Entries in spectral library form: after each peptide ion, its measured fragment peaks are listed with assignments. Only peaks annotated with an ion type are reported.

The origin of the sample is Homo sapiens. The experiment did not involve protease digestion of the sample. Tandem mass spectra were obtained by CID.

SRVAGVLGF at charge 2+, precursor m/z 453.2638
683.42 | 100 b7
570.34 | 81 b6
740.44 | 53 b8
223.11 | 50 y2
336.19 | 49 y3
166.09 | 33 y1
370.72 | 9 b8++
414.25 | 7 b4
492.28 | 6 y5
361.72 | 4 b8-H2O++
662.39 | 3 y7
563.32 | 3 y6
171.11 | 3 int. VA
342.21 | 2 b7++
343.21 | 2 b3
244.14 | 2 b2
205.10 | 2 y2-H2O
471.27 | 2 b5
ID confidence: confident

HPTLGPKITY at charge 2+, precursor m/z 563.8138
235.12 | 100 b2
892.51 | 64 y8
874.50 | 57 y8-H2O
495.29 | 44 y9++
464.27 | 27 b9-H2O++
283.13 | 26 y2
473.28 | 26 b9++
791.47 | 20 y7
826.49 | 18 b8-H2O
713.41 | 18 b7-H2O
989.56 | 18 y9
413.75 | 14 b8-H2O++
678.38 | 8 y6
422.76 | 8 b8++
731.42 | 7 b7
182.08 | 6 y1
844.50 | 5 b8
215.14 | 5 int. TL
621.36 | 5 y5
486.28 | 4 y9-H2O++
396.21 | 4 y3
ID confidence: confident

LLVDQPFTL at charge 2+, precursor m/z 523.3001
914.50 | 100 b8
720.36 | 49 y6
227.17 | 26 b2
326.24 | 23 b3
441.27 | 19 b4
896.49 | 15 b8-H2O
801.41 | 14 y7-H2O
605.33 | 13 y5
380.22 | 13 y3
819.42 | 11 y7
233.15 | 10 y2
ID confidence: confident

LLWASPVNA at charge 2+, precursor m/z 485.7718
400.22 | 100 y4
571.32 | 92 b5
767.45 | 32 b7
553.31 | 15 b5-H2O
881.49 | 12 b8
204.10 | 12 y2
413.26 | 10 b3
744.37 | 8 y7
470.22 | 6 y5-NH3
227.18 | 5 b2
199.18 | 5 a2
558.29 | 5 y6
398.20 | 5 int. SPVN
749.43 | 4 b7-H2O
371.21 | 4 int. LWA
727.34 | 4 y7-NH3
311.17 | 3 int. PVN
383.19 | 3 y4-NH3
543.33 | 3 a5
187.07 | 3 y2-NH3
ID confidence: confident